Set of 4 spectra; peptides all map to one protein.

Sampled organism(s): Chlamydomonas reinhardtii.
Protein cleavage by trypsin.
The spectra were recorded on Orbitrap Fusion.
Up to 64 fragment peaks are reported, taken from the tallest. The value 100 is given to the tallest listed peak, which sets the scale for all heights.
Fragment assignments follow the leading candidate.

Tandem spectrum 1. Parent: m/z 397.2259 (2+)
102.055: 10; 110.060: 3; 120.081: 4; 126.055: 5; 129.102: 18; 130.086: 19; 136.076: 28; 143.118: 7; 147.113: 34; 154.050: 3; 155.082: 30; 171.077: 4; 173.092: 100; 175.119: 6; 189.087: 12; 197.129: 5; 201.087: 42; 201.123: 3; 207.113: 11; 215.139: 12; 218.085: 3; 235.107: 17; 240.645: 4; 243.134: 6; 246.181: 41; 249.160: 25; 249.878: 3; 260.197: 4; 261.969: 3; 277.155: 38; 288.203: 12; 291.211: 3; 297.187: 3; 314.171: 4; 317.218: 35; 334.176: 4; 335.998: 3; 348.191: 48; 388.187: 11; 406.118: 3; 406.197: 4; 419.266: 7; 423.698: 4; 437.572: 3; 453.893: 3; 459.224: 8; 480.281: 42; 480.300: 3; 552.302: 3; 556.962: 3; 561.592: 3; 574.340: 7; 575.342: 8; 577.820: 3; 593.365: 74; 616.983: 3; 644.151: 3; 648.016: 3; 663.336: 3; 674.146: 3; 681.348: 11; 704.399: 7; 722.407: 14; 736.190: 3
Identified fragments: 147.113 y1 +K, 246.181 y2 +V, 317.218 y3 +A, 480.281 y4 +Y, 240.645 y4^2, 593.365 y5 +L, 297.187 y5^2, 722.407 y6 +E, 201.087 b2 +AE, 314.171 b3 +L, 129.102 y1-H2O, 130.086 y1-NH3, 704.399 y6-H2O, 459.224 b4-H2O, 173.092 a2, 207.113 internal YA-CO, 215.139 internal EL-CO, 235.107 internal YA, 243.134 internal EL, 249.160 internal LY-CO, 277.155 internal LY, 334.176 internal YAV, 348.191 internal LYA, 388.187 internal ELY-H2O, 406.197 internal ELY, 102.055 immonium E, 136.076 immonium Y
Peptide call: AELYAVK, very high, 99%

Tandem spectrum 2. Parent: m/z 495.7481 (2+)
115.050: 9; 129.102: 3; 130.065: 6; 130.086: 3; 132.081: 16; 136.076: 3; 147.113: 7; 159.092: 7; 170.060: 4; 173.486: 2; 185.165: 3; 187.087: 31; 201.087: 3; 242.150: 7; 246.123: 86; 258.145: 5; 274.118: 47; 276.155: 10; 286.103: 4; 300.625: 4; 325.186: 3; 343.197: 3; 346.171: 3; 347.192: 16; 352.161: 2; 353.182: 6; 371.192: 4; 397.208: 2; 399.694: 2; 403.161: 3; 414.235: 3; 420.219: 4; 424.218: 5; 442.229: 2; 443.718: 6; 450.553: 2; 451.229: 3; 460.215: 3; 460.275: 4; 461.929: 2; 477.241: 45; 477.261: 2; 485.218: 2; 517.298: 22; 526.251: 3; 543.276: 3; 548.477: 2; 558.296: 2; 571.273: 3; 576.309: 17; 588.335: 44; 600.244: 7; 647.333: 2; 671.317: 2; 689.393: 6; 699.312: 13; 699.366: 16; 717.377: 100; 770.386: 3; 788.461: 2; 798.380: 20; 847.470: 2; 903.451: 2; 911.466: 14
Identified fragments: 147.113 y1 +K, 276.155 y2 +E, 347.192 y3 +A, 460.275 y4 +L, 517.298 y5 +G, 588.335 y6 +A, 717.377 y7 +E, 903.451 y8 +W, 274.118 b2 +SW, 403.161 b3 +E, 129.102 y1-H2O, 130.086 y1-NH3, 258.145 y2-H2O, 699.366 y7-H2O, 443.718 y8-NH3^2, 246.123 a2, 201.087 internal EA, 242.150 internal AGL, 371.192 internal EAGL, 159.092 immonium W
Peptide call: SWEAGLAEK, very high, 99%

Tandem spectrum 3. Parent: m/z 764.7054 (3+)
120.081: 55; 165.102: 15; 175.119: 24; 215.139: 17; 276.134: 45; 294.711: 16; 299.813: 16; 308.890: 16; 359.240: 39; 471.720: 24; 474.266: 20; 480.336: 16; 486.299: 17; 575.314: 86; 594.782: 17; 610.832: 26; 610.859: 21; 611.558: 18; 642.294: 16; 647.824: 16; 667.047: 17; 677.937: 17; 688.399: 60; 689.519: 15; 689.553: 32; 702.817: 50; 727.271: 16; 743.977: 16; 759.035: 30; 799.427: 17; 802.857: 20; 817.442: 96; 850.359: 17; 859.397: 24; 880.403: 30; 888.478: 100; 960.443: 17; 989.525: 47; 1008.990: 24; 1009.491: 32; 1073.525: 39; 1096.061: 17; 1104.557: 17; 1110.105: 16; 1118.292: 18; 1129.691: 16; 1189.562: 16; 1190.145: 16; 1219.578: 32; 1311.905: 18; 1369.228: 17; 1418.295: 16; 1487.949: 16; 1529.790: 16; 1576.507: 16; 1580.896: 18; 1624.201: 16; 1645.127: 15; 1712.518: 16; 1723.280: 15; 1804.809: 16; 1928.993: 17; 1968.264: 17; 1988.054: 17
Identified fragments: 175.119 y1 +R, 359.240 y3 +AL, 474.266 y4 +D, 575.314 y5 +T, 688.399 y6 +L, 817.442 y7 +E, 888.478 y8 +A, 989.525 y9 +T, 1104.557 y10 +D, 1219.578 y11 +D, 1008.990 y18^2, 276.134 b2 +FQ, 859.397 b7, 960.443 b8 +T, 1073.525 b9 +I, 594.782 b10^2 +D, 702.817 b12^2 +DT, 802.857 b14^2 +AE, 799.427 y7-H2O, 471.720 b8-H2O^2, 759.035 p-NH3^3, 215.139 internal TI, 120.081 immonium F, 1009.491 y18^2 13C
Peptide call: FQDKPQDTIDDTAELTDALR, very high, 99%

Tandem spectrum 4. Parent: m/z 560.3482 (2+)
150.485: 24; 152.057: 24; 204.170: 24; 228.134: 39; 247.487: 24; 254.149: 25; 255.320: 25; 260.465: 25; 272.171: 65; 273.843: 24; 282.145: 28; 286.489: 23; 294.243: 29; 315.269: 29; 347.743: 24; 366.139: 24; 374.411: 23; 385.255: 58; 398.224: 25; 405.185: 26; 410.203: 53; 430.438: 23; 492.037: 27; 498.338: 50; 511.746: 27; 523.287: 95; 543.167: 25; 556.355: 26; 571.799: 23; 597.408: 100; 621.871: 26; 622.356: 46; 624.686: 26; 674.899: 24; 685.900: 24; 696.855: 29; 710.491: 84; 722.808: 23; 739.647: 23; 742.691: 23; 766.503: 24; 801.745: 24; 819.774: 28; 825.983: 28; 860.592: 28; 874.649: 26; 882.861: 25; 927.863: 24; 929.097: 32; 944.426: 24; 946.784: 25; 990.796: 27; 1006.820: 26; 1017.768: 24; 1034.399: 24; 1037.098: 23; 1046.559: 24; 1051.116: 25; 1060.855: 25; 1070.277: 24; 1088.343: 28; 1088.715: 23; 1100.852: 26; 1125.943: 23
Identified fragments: 272.171 y2 +PR, 385.255 y3 +L, 498.338 y4 +I, 597.408 y5 +V, 710.491 y6 +L, 282.145 b3 +[Gln->pyro-Glu]-QAV, 410.203 b4 +Q, 523.287 b5 +L, 622.356 b6 +V, 254.149 a3
Peptide call: [Gln->pyro-Glu]-QAVQLVILPR, very high, 99%

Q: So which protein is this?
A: Mg-protoporphyrin IX chelatase (CHLRE_05g242000v5, A8I531).

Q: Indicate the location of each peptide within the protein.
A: SWEAGLAEK (154-162), FQDKPQDTIDDTAELTDALR (305-324), AELYAVK (361-367), QAVQLVILPR (388-397).

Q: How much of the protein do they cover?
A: Coverage by residue: 46 of 767 (6%).